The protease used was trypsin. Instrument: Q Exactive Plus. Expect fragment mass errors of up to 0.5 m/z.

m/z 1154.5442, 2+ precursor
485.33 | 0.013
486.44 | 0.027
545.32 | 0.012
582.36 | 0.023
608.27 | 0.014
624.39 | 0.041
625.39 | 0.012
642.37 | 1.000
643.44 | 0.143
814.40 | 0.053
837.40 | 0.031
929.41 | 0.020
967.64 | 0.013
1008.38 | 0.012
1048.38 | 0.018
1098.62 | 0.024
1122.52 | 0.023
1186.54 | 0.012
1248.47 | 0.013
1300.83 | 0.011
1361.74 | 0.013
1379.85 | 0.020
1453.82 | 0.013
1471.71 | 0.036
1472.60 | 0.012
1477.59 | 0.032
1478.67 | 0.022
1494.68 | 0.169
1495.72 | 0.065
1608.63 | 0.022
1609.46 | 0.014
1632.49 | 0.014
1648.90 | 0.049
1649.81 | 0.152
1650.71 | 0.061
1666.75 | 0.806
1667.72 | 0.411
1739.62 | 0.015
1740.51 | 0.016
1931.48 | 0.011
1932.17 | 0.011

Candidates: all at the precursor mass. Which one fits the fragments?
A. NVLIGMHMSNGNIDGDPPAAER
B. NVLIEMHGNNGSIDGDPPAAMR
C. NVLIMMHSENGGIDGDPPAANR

It's B: NVLIEMHGNNGSIDGDPPAAMR.

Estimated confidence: firm
Peak assignments:
| m/z | ion |
|---|---|
| 545.32 | y(5) |
| 624.39 | y(6)-18 |
| 642.37 | y(6) |
| 643.44 | y(6)+i |
| 814.40 | y(8) |
| 837.40 | b(7) |
| 929.41 | y(9) |
| 1122.52 | b(10) |
| 1471.71 | y(15) |
| 1472.60 | y(15)+i |
| 1477.59 | b(14)-17 |
| 1478.67 | b(14)-17+i |
| 1494.68 | b(14) |
| 1495.72 | b(14)+i |
| 1608.63 | y(16) |
| 1609.46 | y(16)+i |
| 1648.90 | b(16)-18 |
| 1649.81 | b(16)-17 |
| 1650.71 | b(16)-17+i |
| 1666.75 | b(16) |
| 1667.72 | b(16)+i |